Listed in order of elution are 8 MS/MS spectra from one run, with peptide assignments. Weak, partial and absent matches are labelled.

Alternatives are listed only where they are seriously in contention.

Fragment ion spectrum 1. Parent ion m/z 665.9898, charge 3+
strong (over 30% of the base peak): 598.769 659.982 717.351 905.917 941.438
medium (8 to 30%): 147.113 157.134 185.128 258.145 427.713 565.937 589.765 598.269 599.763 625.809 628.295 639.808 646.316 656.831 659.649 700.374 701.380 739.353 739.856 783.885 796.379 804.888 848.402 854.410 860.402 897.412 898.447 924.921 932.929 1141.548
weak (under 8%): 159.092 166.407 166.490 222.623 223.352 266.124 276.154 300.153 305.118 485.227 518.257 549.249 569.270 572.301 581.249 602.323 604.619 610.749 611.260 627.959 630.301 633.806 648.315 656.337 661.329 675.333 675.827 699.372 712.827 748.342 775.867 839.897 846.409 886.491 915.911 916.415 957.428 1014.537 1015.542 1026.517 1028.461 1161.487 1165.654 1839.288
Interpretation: LADELRAEQDHAQNQEK as its M+1 isotope - 0.99
Calculated mass: 1993.9453 Da; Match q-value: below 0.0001; Protein: Myosin heavy chain, muscle (PSYICH_LOCUS1747, A0A9P0CBR1); Order taken from the database: L5-E8
Assignments: y1 (147.11), a2 (157.13), b2 (185.13), y2-18 (258.15), y2 (276.15), b3 (300.15), y7^2 (427.71), y8^2 (485.23), y4 (518.26), y9^2 (549.25), y14^3 (565.94), y16^3 (627.96), y5-18 (628.30), b11^2 (639.81), y5 (646.32), p-18^3 (659.65), p-17^3 (659.98), b12^2 (675.33), y6 (717.35), b13^2 (739.35), b13^2 iso1 (739.86), y13^2 (783.89), b14^2 (796.38), y14-17^2 (839.90), y14^2 (848.40), y7 (854.41), b15^2 (860.40), y15-17^2 (897.41), b8 (898.45), y15^2 (905.92), b16-18^2 (915.91), b16-17^2 (916.42), b16^2 (924.92), y16-17^2 (932.93), y16^2 (941.44), b9 (1026.52), b10 (1141.55)

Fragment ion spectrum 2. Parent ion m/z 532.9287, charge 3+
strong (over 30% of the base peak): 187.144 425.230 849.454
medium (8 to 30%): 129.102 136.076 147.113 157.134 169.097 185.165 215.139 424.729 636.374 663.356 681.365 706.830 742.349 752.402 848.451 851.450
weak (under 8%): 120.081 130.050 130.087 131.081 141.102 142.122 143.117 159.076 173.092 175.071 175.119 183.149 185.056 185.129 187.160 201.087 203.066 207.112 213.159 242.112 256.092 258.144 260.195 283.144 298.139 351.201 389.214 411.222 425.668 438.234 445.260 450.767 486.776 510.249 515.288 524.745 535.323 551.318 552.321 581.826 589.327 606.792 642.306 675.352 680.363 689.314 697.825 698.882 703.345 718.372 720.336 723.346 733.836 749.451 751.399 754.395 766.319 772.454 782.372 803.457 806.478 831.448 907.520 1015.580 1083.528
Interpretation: LAEAEETIESLNQK with a sodium ion in place of a proton (+21.982 Da) (unlocalised) - 0.40; alternatively something else - 0.60
Assignments: y1-18 (129.10), y1-17 (130.09), y1 (147.11), a2 (157.13), b2 (185.13), y2-17 (258.14), y3 (389.21), y5 (589.33), y10^2 (606.79), y11^2 (642.31), y12-18^2 (697.83), y12^2 (706.83), y6 (718.37), y13-17^2 (733.84), y13^2 (742.35), b7 (766.32), y7 (831.45), y9 (1083.53)

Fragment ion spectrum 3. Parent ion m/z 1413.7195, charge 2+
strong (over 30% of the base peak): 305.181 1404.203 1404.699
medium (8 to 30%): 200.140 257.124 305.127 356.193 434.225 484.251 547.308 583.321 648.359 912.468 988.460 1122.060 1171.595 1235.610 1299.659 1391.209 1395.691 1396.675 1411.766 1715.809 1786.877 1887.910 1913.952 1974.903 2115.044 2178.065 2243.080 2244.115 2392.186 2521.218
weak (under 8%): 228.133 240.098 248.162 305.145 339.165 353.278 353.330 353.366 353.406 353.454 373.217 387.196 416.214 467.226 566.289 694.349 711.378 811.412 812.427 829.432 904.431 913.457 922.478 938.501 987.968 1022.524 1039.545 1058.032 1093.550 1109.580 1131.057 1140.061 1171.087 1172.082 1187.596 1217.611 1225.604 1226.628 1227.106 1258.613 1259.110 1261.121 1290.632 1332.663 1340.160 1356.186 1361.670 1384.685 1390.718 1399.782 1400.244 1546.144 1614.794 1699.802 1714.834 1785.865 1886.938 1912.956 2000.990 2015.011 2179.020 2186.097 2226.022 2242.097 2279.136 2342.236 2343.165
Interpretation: NIQQVGAN(+0.98)LTATSDRETITYTLEGTK as its M+1 isotope - 0.90
Calculated mass: 2824.4090 Da; Protein: Cytochrome b-c1 complex subunit 2, mitochondrial (PSYICH_LOCUS1411, A0A9P0G6Y1); Order taken from the database: N8-L9, T12-S13, R15-E16, T17-I18
Assignments: a2 (200.14), b2 (228.13), y2 (248.16), internal QQ (257.12), y3 (305.18), b3-17 (339.17), b3 (356.19), internal RET (387.20), y4-18 (416.21), y4 (434.23), b4-17 (467.23), b4 (484.25), y5 (547.31), b5-17 (566.29), b5 (583.32), y6 (648.36), b7-17 (694.35), b7 (711.38), y7 (811.41), y8 (912.47), b9-17 (922.48), b10-18 (1022.52), y19^2 (1058.03), y20^2 (1093.55), y10-17 (1109.58), y21^2 (1122.06), b21-18^2 (1131.06), b21^2 (1140.06), y22^2 (1171.60), b22-18^2 (1187.60), y23-18^2 (1226.63), y23-17^2 (1227.11), y23^2 (1235.61), b23^2 (1261.12), y24-18^2 (1290.63), b13 (1299.66), b25^2 (1340.16), y25^2 (1356.19), b14-18 (1396.68), p-18^2 (1404.20), p-17^2 (1404.70), y12 (1411.77), b16 (1699.80), y15 (1714.83), y16 (1785.87), y16 iso1 (1786.88), y17 (1886.94), b18 (1913.95), b19 (2015.01), y19 (2115.04), b20 (2178.07), y20 (2186.10), y21 (2243.08), b21 (2279.14), b22 (2392.19), b23 (2521.22)

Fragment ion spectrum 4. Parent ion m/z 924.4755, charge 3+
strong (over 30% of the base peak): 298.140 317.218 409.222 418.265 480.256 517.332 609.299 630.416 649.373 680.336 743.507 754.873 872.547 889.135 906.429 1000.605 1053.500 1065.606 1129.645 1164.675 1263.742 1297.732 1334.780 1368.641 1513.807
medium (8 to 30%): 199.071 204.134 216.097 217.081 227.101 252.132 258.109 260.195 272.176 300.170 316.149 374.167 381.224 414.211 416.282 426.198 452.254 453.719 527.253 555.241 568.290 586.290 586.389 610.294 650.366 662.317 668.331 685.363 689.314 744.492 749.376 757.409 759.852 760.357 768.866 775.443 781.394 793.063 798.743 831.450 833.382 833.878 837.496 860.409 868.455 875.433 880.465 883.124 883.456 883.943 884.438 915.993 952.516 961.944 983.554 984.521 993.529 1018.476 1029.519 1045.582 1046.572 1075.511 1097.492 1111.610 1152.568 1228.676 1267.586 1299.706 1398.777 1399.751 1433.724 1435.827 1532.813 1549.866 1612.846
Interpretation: DENFEERIWNTAVVIDNHGIVLGK as its M+3 isotope - 0.98
Calculated mass: 2767.3929 Da; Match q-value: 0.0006; Protein: CN hydrolase domain-containing protein (PSYICH_LOCUS4719, A0A9P0G8M2); Order taken from the database: D1-W9, N17-H18, G19-I20, G23-K24
Assignments: y2 (204.13), a2 (217.08), y3 (317.22), y4 (416.28), y6 (586.39), y15^2 (775.44), y8 (837.50), y9 (952.52), y10 (1065.61), y11 (1164.68), y12 (1263.74), y13 (1334.78), y14 (1435.83), y15 (1549.87)

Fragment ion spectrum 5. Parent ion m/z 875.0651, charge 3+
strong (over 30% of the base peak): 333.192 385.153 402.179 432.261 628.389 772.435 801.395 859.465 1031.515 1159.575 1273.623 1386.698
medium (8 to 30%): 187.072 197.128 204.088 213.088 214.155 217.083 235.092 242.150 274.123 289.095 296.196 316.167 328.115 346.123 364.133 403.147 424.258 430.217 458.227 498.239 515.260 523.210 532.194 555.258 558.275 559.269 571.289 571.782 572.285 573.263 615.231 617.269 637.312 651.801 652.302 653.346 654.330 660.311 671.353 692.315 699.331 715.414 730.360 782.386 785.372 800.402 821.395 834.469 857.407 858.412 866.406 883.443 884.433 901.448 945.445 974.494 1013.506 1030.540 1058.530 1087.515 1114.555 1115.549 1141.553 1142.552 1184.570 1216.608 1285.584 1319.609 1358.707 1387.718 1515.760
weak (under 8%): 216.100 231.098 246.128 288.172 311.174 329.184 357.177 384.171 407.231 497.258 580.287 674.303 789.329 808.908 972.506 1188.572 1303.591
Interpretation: QLC(+57.02)IGVETGEDTC(+57.02)QGDSGSPVVWK as its M+1 isotope - 0.99
Calculated mass: 2621.1738 Da; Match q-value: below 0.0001; Protein: Peptidase S1 domain-containing protein (PSYICH_LOCUS4044, A0A9P0GAJ6); Order taken from the database: Q1-L2, G9-E10, D11-T12, P20-V21, W23-K24
Assignments: internal GE (187.07), internal PV (197.13), internal ET-18 (213.09), a2 (214.16), internal DT (217.08), internal ET (231.10), b2 (242.15), internal LC(+57.02)-28 (246.13), internal LC(+57.02) (274.12), internal C(+57.02)Q (289.10), internal PVV (296.20), y2-17 (316.17), internal EDT-18 (328.12), y2 (333.19), internal EDT (346.12), b3-18 (384.17), b3-17 (385.15), b3 (402.18), internal TGED (403.15), y3 (432.26), b4-18 (497.26), b4-17 (498.24), b4 (515.26), b5-17 (555.26), y11-18^2 (571.29), y11-17^2 (571.78), b5 (572.29), y11^2 (580.29), y5 (628.39), y12-17^2 (651.80), y12-17^2 iso1 (652.30), b6-18 (653.35), b6-17 (654.33), y12^2 (660.31), b6 (671.35), y6 (715.41), y7 (772.44), b7-18 (782.39), b7 (800.40), y8 (859.47), b8-18 (883.44), b8 (901.45), y9 (974.49), y10-18 (1013.51), y10 (1031.52), b10 (1087.52), y11-18 (1141.55), y11-17 (1142.55), y11 (1159.58), b12-18 (1285.58), b12 (1303.59), y12 (1319.61)

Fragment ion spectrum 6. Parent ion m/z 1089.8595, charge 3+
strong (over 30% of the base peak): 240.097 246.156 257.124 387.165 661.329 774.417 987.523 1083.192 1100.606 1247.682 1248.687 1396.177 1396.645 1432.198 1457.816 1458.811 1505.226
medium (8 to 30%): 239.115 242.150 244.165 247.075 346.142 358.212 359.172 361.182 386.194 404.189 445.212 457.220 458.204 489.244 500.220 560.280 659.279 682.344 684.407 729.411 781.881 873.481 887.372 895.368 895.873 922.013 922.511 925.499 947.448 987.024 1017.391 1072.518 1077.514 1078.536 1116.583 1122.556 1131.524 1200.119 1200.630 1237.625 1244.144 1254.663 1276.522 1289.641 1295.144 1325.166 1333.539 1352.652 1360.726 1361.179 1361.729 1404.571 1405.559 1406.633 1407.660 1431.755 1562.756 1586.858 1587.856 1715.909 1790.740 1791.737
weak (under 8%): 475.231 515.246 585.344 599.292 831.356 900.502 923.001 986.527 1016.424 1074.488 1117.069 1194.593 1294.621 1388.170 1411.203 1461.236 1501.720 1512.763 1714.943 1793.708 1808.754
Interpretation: QQFASDDNQC(+57.02)VEKQ(+0.98)EPLFINVITAQDAR as its M+2 isotope - 0.80; alternatively QQFASDDN(+0.98)QC(+57.02)VEKQEPLFINVITAQDAR as its M+2 isotope - 0.05; alternatively something else - 0.15
Protein: Vitellogenin (PSYICH_LOCUS4159, A0A9P0GA57)
Assignments, taking the likeliest candidate: b2-18 (239.12), b2-17 (240.10), y2 (246.16), b2 (257.12), internal PLF (358.21), y3 (361.18), b3-17 (387.17), b3 (404.19), b4-18 (457.22), b4-17 (458.20), b4 (475.23), y4 (489.24), y5 (560.28), internal PLFIN (585.34), b6-18 (659.28), y6 (661.33), internal PLFINV (684.41), y13^2 (729.41), y7 (774.42), b14-18^2 (831.36), y8 (873.48), b15-18^2 (895.87), y16^2 (922.51), y17^2 (987.02), y9 (987.52), b9-18 (1016.42), b9-17 (1017.39), b18-18^2 (1074.49), p-18^3 (1083.19), y10 (1100.61), y19^2 (1116.58), b19-17^2 (1131.52), y21^2 (1237.63), y11 (1247.68), y11 iso1 (1248.69), b22-17^2 (1294.62), y22^2 (1295.14), y23^2 (1352.65), y24^2 (1396.18), b12-18 (1404.57), b12-17 (1405.56), y13 (1457.82), y13 iso1 (1458.81), b26-18^2 (1501.72), y26^2 (1505.23), y14 (1586.86), y14 iso1 (1587.86), y15 (1715.91), b15-18 (1790.74), b15-17 (1791.74), b15 (1808.75)

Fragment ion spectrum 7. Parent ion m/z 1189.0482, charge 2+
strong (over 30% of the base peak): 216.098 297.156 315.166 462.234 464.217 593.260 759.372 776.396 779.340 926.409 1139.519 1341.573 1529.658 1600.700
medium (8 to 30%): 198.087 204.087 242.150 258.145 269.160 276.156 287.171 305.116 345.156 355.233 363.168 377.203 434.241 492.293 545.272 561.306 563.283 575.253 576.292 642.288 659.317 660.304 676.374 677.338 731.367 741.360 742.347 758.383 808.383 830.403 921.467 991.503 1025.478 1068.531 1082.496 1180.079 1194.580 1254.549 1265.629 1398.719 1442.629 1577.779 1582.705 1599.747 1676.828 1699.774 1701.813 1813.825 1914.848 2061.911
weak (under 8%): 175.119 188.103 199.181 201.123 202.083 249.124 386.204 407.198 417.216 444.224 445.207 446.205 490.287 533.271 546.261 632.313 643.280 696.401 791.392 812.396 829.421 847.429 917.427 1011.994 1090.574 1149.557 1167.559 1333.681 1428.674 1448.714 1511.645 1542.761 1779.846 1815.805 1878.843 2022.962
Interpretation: NTVFTNVASTSDGGVFWEGMEK as its M+1 isotope - 0.99
Calculated mass: 2375.0740 Da; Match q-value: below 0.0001; Protein: Phosphoenolpyruvate carboxykinase [GTP] (PSYICH_LOCUS2945, A0A9P0G9B7); Order taken from the database: N1-T2, E21-K22
Assignments: a2 (188.10), b2-18 (198.09), internal TV (201.12), b2 (216.10), internal FT (249.12), y2-18 (258.15), y2 (276.16), a3 (287.17), b3-18 (297.16), b3 (315.17), internal FTN-18 (345.16), internal FTN (363.17), internal TNVA (386.20), y3 (407.20), a4 (434.24), b4-18 (444.22), b4-17 (445.21), y4-18 (446.21), b4 (462.23), y4 (464.22), b5-18 (545.27), b5-17 (546.26), b5 (563.28), y5-18 (575.25), y5 (593.26), b6-18 (659.32), b6-17 (660.30), b7-18 (758.38), b7-17 (759.37), b7 (776.40), y6 (779.34), b8-18 (829.42), b8-17 (830.40), b8 (847.43), b9-17 (917.43), y7 (926.41), y8 (1025.48), y9 (1082.50), y10 (1139.52), y11 (1254.55), y12 (1341.57), y13 (1442.63), y14-18 (1511.65), y14 (1529.66), y15-18 (1582.71), y15 (1600.70), y16 (1699.77), y17 (1813.83), y18 (1914.85), y19 (2061.91)

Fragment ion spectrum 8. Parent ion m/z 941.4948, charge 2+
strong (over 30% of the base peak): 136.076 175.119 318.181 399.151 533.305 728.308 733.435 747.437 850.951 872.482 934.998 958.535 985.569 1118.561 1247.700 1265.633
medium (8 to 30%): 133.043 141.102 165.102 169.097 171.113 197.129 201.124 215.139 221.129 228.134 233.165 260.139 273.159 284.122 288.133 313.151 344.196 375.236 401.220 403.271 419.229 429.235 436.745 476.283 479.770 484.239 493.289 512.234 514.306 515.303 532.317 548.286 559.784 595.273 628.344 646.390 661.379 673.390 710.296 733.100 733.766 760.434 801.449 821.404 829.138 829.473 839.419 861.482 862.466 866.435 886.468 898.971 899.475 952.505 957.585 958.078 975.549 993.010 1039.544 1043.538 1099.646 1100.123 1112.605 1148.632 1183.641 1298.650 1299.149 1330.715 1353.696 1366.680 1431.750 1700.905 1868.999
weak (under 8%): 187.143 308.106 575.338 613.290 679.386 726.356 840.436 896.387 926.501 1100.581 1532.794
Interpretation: LTVDVSNLSEYTTVALR as its M+1 isotope - 0.25; alternatively LTVDVSN(+0.98)LSEYTTVALR - 0.25; alternatively something else - 0.50
The 1 Da shift has two readings: isotope or deamidation.
Assignments, taking the likeliest candidate: imm(Y) (136.08), y1 (175.12), a2 (187.14), b2-18 (197.13), b2 (215.14), b4 (429.24), y8 (952.51), y9 (1039.54), y12 (1353.70)

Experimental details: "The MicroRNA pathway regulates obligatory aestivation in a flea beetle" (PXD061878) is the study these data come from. Organism: Psylliodes chrysocephalus. The sample: material: whole body, adult females (pool of 4). enzyme=trypsin. Mass spectrometer: Q Exactive. Fragmentation method: HCD.